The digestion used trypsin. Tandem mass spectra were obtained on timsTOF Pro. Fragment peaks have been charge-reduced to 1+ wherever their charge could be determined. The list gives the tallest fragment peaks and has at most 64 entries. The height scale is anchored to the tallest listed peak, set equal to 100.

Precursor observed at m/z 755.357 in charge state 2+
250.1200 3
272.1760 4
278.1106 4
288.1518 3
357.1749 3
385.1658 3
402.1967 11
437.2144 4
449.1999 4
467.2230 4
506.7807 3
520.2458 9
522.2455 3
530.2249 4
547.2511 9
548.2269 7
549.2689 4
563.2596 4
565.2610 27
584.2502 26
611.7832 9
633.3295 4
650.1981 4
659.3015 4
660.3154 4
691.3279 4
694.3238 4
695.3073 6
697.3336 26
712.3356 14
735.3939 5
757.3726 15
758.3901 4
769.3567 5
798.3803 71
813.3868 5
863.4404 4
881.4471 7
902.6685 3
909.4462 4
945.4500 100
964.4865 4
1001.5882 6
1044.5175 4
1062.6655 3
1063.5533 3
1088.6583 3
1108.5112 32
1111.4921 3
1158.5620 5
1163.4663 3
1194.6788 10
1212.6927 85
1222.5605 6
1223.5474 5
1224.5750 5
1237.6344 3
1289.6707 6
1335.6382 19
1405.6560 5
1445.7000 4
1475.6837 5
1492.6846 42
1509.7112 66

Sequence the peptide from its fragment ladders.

Since the precursor at m/z 755.357 has charge 2+, its neutral mass is 1508.699 Da.

y series, C-terminal residue first, counted from water plus a proton (19.018):
y(n) 437.2144: +418.1966 = a gap, not read here
y(n) 584.2502: +147.0358 = M(+15.99)
y(n) 697.3336: +113.0834 = L/I
y(n) 798.3803: +101.0467 = T
y(n) 945.4500: +147.0697 = F
y(n) 1108.5112: +163.0612 = Y
y(n) 1222.5605: +114.0493 = N
y(n) 1335.6382: +113.0777 = L/I
Intact peptide (MH+) less the final y ion: 174.07 = a gap consistent with S + S

The b series is read from the N-terminus and starts from a proton (1.007):
b(n) 288.1518: +287.1445 = maybe M + R, or T + W; order not shown
b(n) 402.1967: +114.0449 = N
b(n) 565.2610: +163.0643 = Y
b(n) 712.3356: +147.0746 = F

Combined: {174.07}LNYFTLM[Oxidation]{418.1966}. These steps give only the mass of each gap. Leu and Ile weigh the same, so both are written L.

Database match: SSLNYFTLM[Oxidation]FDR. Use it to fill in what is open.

174.07 Da is SS, whose residues add up to 174.064.
418.1966 Da is FDR, whose residues add up to 418.196.
The peptide's calculated mass is 1508.697 Da.

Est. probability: 99%
Peak assignments: y3 +FDR = 437.2144, y4 +M[Oxidation] = 584.2502, y5 +L = 697.3336, y6 +T = 798.3803, y7 +F = 945.4500, y8 +Y = 1108.5112, y9 +N = 1222.5605, y9²⁺ = 611.7832, y10 +L = 1335.6382, b3 +SSL = 288.1518, b4 +N = 402.1967, b5 +Y = 565.2610, b6 +F = 712.3356, y7-CH4SO = 881.4471, y8-CH4SO = 1044.5175, y9-CH4SO = 1158.5620, y11-NH3 = 1405.6560, b5-H2O = 547.2511, b6-H2O = 694.3238, b6-NH3 = 695.3073, parent = 1509.7112